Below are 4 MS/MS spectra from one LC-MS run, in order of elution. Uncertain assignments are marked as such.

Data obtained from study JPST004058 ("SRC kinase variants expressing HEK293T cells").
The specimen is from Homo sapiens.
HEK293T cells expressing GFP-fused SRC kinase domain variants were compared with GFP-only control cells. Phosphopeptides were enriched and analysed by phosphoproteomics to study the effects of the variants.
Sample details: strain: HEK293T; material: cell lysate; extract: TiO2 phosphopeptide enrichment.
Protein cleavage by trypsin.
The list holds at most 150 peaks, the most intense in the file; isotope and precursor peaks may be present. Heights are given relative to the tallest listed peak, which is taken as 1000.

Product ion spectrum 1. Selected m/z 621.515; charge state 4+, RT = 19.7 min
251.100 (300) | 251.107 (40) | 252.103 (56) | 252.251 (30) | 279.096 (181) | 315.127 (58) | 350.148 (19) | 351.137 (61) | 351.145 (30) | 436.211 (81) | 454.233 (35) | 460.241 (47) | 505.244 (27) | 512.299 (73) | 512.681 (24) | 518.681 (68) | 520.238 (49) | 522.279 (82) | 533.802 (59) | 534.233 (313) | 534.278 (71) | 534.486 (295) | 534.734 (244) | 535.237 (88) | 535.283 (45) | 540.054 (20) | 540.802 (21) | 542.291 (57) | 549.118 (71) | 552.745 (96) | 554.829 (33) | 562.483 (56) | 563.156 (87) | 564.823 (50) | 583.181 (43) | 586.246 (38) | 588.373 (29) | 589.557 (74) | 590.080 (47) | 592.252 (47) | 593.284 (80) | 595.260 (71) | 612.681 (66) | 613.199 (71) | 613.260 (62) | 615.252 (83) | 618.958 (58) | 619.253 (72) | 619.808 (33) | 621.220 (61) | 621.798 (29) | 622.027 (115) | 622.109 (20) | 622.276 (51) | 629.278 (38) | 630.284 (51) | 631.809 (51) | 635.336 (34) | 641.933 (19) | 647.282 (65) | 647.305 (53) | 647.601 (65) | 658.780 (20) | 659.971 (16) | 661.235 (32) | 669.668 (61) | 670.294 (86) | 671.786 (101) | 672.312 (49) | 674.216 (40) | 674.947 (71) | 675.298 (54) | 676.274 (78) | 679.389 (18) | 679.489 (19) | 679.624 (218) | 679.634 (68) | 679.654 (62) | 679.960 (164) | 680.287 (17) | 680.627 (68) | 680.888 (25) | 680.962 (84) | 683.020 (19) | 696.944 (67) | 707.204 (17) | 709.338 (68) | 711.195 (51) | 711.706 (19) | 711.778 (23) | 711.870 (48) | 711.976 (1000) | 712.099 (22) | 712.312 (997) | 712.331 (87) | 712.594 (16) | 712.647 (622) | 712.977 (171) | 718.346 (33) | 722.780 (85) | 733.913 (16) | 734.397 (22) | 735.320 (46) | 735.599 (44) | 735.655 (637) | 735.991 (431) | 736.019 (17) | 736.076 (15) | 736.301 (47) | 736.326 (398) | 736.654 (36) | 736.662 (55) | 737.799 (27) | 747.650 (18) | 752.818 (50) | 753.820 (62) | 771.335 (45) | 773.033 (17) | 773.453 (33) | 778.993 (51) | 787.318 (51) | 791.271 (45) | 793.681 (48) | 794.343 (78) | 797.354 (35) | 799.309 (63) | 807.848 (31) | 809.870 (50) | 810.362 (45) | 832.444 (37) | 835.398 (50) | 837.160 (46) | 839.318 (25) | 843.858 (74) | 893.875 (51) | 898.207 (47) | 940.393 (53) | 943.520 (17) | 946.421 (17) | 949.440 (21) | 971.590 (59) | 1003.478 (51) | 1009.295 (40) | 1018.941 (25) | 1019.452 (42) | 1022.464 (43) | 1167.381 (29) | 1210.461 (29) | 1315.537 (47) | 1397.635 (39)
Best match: DYAPPPRDYTYRDY[Phospho]GHSSSR (confidence 35%); or DYAPPPRDY[Phospho]TYRDYGHSSSR (confidence 30%); or DYAPPPRDYTY[Phospho]RDYGHSSSR (confidence 25%)
Assignments, assuming the first:
251.100  a2
252.103  a2 iso1
279.096  b2
436.211  y4
534.233  y17++++
534.486  y17++++ iso1
534.734  y17++++ iso2
613.260  y6-NH3
630.284  y6
647.282  y15+++
670.294  b11++
679.624  y16+++
679.960  y16+++ iso1
711.976  y17+++
712.312  y17+++ iso1
712.647  y17+++ iso2
712.977  y17+++ iso3
735.655  y18+++
735.991  y18+++ iso1
797.354  b13-NH3++
1018.941  y16++
1019.452  y16++ iso1

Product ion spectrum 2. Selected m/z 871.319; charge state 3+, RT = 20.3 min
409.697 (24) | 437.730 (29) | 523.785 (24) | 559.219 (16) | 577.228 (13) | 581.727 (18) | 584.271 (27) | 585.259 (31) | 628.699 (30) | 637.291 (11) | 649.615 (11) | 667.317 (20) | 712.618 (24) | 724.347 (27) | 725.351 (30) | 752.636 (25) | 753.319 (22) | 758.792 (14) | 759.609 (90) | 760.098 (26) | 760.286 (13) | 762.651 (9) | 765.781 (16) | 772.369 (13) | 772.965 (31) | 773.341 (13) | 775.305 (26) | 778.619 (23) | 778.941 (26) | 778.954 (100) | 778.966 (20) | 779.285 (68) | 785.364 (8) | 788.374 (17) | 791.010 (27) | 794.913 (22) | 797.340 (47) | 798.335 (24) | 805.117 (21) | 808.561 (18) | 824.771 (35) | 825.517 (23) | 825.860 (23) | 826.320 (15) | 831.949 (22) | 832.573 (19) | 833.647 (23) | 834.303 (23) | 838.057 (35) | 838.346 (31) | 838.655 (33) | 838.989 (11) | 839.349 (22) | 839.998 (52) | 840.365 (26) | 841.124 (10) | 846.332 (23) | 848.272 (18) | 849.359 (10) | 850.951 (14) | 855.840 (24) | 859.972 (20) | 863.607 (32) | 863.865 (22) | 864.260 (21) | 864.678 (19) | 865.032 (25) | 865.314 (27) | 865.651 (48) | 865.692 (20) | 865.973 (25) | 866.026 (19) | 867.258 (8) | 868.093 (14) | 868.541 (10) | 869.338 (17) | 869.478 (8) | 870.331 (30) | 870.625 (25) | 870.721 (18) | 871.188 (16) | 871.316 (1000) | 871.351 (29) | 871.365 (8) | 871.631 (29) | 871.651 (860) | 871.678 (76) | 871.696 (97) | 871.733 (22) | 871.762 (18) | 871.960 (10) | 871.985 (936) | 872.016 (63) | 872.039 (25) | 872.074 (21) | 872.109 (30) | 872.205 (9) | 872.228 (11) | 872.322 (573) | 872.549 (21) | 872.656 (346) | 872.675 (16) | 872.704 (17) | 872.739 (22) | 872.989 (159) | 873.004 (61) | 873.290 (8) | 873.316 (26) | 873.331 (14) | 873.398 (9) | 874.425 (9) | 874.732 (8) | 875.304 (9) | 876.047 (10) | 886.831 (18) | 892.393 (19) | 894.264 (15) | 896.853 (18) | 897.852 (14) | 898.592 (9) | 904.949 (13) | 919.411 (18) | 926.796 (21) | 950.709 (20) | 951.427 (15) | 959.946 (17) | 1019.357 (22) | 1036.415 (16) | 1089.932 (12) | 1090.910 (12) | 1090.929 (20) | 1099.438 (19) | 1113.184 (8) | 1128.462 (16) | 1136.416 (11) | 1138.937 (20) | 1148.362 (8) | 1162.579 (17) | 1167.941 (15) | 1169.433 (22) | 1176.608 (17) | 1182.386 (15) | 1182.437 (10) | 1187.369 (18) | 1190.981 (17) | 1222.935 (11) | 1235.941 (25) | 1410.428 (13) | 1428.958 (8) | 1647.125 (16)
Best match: DYGPGSY[Phospho]GGMDRDY[Phospho]GHGSYGGQR (confidence 45%); or DYGPGS[Phospho]YGGMDRDY[Phospho]GHGSYGGQR (confidence 15%)
Assignments, assuming the first:
559.219  b6-H2O
577.228  b6
667.317  y6
724.347  y7
765.781  y13-NH3++
838.655  precursor-H3PO4+++
838.989  precursor-H3PO4+++ iso1
865.314  precursor-H2O+++
865.651  precursor-NH3+++
871.316  precursor+++
896.853  y16++
1138.937  y20++

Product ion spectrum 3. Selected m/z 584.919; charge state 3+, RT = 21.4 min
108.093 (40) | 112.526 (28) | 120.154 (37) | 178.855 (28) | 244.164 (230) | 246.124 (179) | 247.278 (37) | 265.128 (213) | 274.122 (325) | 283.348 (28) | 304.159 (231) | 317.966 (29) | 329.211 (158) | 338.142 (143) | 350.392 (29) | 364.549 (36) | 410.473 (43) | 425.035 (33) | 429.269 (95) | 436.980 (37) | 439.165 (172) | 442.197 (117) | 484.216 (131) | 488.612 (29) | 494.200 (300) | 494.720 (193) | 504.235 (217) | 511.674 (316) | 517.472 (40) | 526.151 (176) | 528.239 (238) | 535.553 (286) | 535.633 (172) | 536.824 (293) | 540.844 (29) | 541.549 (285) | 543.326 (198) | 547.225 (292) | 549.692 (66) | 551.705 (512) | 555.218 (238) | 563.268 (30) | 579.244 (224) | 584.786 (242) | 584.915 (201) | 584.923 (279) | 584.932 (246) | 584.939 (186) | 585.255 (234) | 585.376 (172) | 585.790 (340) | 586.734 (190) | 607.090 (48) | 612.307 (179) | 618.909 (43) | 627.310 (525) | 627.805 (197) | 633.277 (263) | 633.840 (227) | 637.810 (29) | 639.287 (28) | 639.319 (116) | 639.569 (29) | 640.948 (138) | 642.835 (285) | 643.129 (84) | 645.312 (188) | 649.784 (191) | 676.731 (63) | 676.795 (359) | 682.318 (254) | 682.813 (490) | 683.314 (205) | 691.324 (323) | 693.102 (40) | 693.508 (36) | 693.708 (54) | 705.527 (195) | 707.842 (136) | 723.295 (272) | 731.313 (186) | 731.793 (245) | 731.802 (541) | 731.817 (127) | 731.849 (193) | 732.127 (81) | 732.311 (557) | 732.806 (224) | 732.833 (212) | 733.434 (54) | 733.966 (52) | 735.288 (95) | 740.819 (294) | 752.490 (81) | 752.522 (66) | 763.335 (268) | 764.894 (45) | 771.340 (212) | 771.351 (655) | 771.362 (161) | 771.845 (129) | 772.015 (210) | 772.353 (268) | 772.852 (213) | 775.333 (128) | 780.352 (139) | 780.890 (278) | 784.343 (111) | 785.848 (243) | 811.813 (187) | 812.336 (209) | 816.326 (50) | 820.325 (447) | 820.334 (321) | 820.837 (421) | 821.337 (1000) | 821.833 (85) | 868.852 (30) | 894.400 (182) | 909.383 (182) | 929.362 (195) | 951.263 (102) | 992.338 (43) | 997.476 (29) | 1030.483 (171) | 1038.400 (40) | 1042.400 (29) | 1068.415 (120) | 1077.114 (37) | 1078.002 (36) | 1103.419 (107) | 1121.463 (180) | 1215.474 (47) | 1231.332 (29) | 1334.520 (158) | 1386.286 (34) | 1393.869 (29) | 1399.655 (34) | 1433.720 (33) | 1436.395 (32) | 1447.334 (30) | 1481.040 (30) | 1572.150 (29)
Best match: LC[Carbamidomethyl]QSRPY[Phospho]ETIT[Phospho]PK (confidence 85%)
Assignments:
244.164  y2
246.124  a2
274.122  b2
547.225  y12+++
579.244  precursor-NH3+++
584.915  precursor+++
627.310  b5-H2O
639.319  y5
645.312  b5
691.324  y11-H3PO4++
731.313  y11-H2O++
731.802  y11-NH3++
731.817  y11-H2O++ iso1
771.340  y12-H3PO4++
771.845  y12-H3PO4++ iso1
811.813  y12-NH3++
820.334  y12++
820.837  y12++ iso1
1215.474  b9
1334.520  y10-NH3

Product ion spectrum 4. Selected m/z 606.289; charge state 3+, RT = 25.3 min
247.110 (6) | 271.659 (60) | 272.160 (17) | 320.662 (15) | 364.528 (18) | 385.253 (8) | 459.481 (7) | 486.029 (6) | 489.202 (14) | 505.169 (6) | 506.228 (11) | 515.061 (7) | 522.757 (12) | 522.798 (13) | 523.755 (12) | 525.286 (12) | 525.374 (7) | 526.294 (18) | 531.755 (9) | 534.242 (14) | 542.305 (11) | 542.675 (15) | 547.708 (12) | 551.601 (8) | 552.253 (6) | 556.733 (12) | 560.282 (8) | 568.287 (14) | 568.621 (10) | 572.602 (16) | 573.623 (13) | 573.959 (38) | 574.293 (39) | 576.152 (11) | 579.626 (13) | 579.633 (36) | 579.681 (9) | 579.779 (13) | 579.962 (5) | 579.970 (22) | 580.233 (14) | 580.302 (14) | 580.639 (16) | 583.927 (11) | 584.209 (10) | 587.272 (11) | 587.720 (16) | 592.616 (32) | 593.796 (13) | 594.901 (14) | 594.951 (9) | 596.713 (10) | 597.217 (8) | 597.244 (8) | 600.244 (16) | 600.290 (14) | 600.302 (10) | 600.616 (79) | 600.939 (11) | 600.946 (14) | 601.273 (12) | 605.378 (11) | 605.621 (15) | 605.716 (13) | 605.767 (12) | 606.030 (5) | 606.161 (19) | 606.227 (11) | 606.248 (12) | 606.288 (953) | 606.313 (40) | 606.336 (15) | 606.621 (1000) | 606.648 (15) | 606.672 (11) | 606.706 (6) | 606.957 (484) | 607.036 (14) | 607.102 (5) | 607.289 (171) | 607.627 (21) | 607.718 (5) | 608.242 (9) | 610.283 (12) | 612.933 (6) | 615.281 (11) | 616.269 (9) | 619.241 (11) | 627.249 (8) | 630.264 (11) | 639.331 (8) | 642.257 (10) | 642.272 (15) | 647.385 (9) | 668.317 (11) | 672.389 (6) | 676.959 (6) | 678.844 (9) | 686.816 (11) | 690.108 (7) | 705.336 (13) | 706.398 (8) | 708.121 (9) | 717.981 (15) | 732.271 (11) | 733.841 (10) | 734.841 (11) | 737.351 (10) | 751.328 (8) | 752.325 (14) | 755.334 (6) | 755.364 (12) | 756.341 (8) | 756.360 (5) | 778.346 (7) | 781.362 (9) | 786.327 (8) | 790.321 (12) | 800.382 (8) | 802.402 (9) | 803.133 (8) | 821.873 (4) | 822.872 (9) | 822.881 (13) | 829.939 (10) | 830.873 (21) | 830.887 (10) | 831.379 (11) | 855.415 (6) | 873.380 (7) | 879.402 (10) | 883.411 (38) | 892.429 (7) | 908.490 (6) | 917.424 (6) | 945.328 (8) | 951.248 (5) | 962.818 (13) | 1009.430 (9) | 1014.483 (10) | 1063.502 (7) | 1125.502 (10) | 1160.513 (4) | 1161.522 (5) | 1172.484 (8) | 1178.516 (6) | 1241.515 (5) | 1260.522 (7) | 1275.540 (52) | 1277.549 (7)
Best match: REY[Phospho]LLQYNDPNRR (confidence 90%)
Assignments:
271.659  y4++
272.160  y4++ iso1
320.662  y5-NH3++
522.757  y8-H2O++
525.286  y4-NH3
531.755  y8++
542.305  y4
573.623  precursor-H3PO4+++
579.779  y9-NH3++
600.290  precursor-H2O+++
600.616  precursor-NH3+++
600.946  precursor-NH3+++ iso1
606.288  precursor+++
606.621  precursor+++ iso1
639.331  y5-H2O
642.257  b4
737.351  b5-H2O
755.364  b5
821.873  b12++
830.873  y12++
831.379  y12++ iso1
883.411  b6
917.424  y7-NH3
1160.513  b8
1161.522  b8 iso1
1275.540  b9